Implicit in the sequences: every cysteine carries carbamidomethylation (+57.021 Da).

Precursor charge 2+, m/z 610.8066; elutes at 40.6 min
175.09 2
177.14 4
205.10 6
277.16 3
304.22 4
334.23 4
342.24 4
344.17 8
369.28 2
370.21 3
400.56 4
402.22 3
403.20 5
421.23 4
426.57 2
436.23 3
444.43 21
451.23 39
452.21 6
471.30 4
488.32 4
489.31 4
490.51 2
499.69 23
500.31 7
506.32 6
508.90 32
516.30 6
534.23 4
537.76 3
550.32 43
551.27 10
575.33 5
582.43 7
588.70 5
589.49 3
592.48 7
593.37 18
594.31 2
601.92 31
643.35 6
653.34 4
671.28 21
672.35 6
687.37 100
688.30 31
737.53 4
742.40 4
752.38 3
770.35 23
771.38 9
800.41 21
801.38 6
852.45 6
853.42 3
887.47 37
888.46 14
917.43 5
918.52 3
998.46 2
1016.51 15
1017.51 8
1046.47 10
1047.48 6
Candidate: GFESLHVFER
Probability: 99%
Modifications: none
Formula: C56H81N15O16
Monoisotopic mass: 1219.5986 Da
Precursor error: +0.1 ppm
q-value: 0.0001
Species: Chlamydomonas reinhardtii
Measured neutral mass: 1219.599 Da
Order taken from the database: none
Fragment annotation: y1 at 175.09; a2 at 177.14; b2 at 205.10; y2 at 304.22; b3 at 334.23; y5²⁺ at 344.17; b4-H2O at 403.20; b4 at 421.23; y7²⁺ at 444.43; y3 at 451.23; y3 13C at 452.21; y8-H2O²⁺ at 499.69; y8²⁺ at 508.90; b5-H2O at 516.30; b5 at 534.23; y4 at 550.32; y4 13C at 551.27; y9²⁺ at 582.43; prec-H2O²⁺ at 601.92; a6 at 643.35; b6-H2O at 653.34; b6 at 671.28; b6 13C at 672.35; y5 at 687.37; y5 13C at 688.30; a7 at 742.40; b7-H2O at 752.38; b7 at 770.35; b7 13C at 771.38; y6 at 800.41; y6 13C at 801.38; y7 at 887.47; y7 13C at 888.46; b8 at 917.43; b8 13C at 918.52; y8-H2O at 998.46; y8 at 1016.51; y8 13C at 1017.51; b9 at 1046.47; b9 13C at 1047.48

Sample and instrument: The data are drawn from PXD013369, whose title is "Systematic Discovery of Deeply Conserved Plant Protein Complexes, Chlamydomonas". Source species: Chlamydomonas reinhardtii. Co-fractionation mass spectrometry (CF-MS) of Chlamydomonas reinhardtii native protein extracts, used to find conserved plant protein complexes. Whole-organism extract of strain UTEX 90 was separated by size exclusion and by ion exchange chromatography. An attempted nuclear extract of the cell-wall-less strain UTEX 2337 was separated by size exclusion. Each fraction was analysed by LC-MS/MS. The sample: run type: fraction series; material: whole cells; fraction: 50. Digest: trypsin. MS/MS fragmentation: CID. Fragments were measured at unit resolution, so match them within 0.5 m/z.